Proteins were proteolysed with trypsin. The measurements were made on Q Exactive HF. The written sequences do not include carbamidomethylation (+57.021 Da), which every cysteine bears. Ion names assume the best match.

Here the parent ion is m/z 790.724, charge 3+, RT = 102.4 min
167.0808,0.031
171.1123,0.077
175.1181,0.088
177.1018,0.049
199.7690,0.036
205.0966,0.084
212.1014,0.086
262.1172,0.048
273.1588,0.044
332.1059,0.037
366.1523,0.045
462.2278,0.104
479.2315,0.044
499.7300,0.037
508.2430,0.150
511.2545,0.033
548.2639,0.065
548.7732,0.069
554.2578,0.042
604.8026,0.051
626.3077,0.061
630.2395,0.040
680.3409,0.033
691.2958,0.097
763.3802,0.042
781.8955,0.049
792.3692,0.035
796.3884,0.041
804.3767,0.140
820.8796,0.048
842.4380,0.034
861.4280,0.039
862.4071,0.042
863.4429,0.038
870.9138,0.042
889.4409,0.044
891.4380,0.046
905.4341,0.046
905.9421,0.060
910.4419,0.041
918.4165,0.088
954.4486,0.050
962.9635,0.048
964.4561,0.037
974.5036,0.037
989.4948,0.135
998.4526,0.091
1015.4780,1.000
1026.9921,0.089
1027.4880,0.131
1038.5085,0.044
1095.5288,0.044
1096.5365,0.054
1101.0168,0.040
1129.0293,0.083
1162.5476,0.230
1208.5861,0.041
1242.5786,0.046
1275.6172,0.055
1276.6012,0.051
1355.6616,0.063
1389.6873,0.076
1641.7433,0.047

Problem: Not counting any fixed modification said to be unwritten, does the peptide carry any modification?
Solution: Negative.

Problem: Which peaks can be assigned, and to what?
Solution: y1 175.1181, y4 462.2278, y6 691.2958, y7 804.3767, y8 918.4165, y9 1015.4780, y9 2+ 508.2430, y10 1162.5476, y11 1275.6172, y12 1389.6873, y14 2+ 792.3692, y15 2+ 820.8796, y17 2+ 905.9421, y18 2+ 962.9635, y20 2+ 1026.9921, y22 2+ 1129.0293, b2 171.1123, b12 1095.5288, b12 2+ 548.2639, b13 1208.5861, b13 2+ 604.8026, b14 1355.6616, y9-NH3 998.4526, y9-NH3 2+ 499.7300, y16-H2O 2+ 861.4280, y18-NH3 2+ 954.4486, y19-H2O 2+ 989.4948, b11-NH3 964.4561, internal GF-CO 177.1018, internal GF 205.0966, internal PN 212.1014, internal GFG 262.1172, internal GGHN 366.1523, internal PNLND 554.2578, y20 2+ isotope 1027.4880, b12 isotope 1096.5365

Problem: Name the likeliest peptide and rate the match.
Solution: IGFGANAVGGHNLFPNLNDETGR
Confidence: near certain, 99%

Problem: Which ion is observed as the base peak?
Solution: Ion y9 is the peak at m/z 1015.4780: the last 9 residues (PNLNDETGR), charge 1+.